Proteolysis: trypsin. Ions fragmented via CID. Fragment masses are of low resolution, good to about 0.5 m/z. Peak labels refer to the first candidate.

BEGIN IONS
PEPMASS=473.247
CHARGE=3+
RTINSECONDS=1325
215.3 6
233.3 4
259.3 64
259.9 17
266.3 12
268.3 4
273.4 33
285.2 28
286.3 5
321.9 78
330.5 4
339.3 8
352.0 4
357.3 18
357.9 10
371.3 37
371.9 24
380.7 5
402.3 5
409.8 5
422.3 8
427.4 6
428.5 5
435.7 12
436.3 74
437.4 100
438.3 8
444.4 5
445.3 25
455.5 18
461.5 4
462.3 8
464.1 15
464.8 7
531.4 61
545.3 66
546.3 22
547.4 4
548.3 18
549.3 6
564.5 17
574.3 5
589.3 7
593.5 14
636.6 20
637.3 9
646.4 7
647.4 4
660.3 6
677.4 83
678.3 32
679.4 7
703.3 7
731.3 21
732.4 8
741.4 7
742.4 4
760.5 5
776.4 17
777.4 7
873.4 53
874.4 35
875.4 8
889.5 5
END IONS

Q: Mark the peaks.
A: 548.3: y4, 677.4: y5, 339.3: y5++, 776.4: y6, 873.4: y7, 437.4: y7++, 285.2: b2, 545.3: b4, 273.4: b4++, 321.9: b5++, 741.4: b6, 371.3: b6++, 435.7: b7++, 636.6: b10++, 546.3: b4 M+1, 549.3: y4 M+1, 678.3: y5 M+1, 742.4: b6 M+1, 777.4: y6 M+1, 874.4: y7 M+1

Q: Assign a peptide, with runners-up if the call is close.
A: RQPYPVEC[+57.0215]QLK, probability 99%

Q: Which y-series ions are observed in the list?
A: y4, y5, y6 and y7.

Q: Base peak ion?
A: m/z 437.4, ion y7++, the last 7 residues (PVECQLK), charge 2+.

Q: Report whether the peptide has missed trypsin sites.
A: Cleavage did not occur after R1; the total is 1.

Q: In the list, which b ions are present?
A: b2, b4, b5, b6, b7 and b10.